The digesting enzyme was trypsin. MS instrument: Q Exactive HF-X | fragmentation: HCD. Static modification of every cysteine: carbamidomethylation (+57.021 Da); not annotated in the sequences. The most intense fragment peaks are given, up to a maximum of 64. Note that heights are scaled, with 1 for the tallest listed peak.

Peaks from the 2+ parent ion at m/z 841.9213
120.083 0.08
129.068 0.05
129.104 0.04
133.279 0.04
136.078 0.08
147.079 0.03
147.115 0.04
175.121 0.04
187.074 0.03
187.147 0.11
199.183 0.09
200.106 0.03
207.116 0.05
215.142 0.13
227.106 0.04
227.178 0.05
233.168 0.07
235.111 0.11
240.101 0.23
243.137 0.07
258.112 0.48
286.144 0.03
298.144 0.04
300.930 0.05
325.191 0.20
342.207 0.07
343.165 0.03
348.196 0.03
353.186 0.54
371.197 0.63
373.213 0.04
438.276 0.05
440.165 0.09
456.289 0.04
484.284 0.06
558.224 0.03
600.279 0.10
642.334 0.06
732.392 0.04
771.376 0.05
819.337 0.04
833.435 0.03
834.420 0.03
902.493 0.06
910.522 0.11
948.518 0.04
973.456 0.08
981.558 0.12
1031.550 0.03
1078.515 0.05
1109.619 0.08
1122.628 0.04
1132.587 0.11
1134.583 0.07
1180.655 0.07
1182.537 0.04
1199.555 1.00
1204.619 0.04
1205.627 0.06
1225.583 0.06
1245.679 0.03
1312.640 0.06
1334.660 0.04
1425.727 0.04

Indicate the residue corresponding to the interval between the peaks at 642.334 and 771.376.
The match is glutamate (E): gap 129.042, residue mass 129.043.

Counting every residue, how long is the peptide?
14 residues long.

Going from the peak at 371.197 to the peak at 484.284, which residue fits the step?
With a residue mass of 113.084, leucine or isoleucine (L/I) matches the gap of 113.087.

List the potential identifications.
EQLIPEAMENFSFK - confident

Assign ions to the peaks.
y10 = 1199.555, b3 = 371.197, b3-H2O = 353.186, b2 = 258.112, b2-H2O = 240.101, int. FS = 235.111, y10^2+ = 600.279, int. LI-CO = 199.183, F immonium = 120.083, y8 = 973.456, y11 = 1312.640, b4 = 484.284, y5 = 642.334, int. FS-CO = 207.116, int. LI = 227.178, y6 = 771.376, y12 = 1425.727, y10-NH3 = 1182.537, a4 = 456.289, int. PE = 227.106, y1 = 147.115, y1-H2O = 129.104, int. PEA = 298.144

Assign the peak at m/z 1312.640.
The peak at m/z 1312.640 is the ion y11, which here means the last 11 residues (IPEAMENFSFK), charge 1+.